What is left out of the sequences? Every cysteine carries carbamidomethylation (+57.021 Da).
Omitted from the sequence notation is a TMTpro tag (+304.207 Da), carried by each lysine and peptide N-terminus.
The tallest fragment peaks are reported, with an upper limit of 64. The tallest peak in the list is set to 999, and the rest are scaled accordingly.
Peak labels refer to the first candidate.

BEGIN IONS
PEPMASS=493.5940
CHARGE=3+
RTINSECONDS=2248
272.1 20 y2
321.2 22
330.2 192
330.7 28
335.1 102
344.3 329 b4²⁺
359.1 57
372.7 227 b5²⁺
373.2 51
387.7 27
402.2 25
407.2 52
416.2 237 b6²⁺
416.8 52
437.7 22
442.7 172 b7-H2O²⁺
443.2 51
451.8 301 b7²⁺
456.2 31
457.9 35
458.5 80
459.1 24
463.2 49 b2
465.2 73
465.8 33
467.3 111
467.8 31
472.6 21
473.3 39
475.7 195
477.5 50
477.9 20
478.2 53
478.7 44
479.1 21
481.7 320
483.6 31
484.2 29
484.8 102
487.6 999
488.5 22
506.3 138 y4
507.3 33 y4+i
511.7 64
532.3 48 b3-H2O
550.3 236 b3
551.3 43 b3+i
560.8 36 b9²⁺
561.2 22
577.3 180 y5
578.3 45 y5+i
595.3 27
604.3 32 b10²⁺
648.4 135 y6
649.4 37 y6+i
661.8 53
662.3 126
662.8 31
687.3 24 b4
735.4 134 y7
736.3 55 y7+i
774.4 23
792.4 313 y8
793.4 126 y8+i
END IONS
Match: GTSHGSAAFSPR (99%)
Mods: only the fixed ones; Elemental formula: C57[13C]7H100N18[15N]2O20; Calculated monoisotopic mass: 1477.7598 Da; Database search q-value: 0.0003; Protein match: Putative integrin-like protein (KY5_0175c, A0A291Q101); Observed mass: 1477.760 Da

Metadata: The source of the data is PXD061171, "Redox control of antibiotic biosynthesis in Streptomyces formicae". The sample comes from Streptomyces formicae. Recorded for this sample: material: whole-cell biomass; medium: SFM agar; time: 5 days growth. Protease: trypsin. Setup: Orbitrap Eclipse, CID. Fragment masses are of low resolution, good to about 0.5 m/z.